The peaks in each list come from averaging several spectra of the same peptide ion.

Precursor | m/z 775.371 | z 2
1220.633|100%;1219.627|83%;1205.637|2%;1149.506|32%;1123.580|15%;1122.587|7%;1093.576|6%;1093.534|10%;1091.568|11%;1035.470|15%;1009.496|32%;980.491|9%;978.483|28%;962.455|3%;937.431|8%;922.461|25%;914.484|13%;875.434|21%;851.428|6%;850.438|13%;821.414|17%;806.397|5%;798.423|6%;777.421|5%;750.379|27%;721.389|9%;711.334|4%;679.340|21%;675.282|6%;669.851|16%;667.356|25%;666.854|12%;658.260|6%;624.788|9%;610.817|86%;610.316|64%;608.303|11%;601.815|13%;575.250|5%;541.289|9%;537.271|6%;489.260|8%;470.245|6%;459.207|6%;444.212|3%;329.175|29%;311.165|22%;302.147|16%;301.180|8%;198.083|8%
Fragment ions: y5 = 489.260; y9 = 875.434; y10 +C[Carbamidomethyl] = 1035.470; y11 +N = 1149.506; y11^2 = 575.250; y12^2 +V = 624.788; b3 +MGL = 302.147; b6 +VNC[Carbamidomethyl] = 675.282; b6-NH3 = 658.260
Top hit: MGLVNC[Carbamidomethyl]ADSIVGDAK (highly likely)
Modifications: carbamidomethylation on C6
Chemical formula: C63H108N18O23S2
Monoisotopic mass: 1548.7276 Da
Residues the ladder does not order: M1-L3, A7-I10, V11-K15

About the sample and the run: The sample comes from Zea mays. These are CID spectra.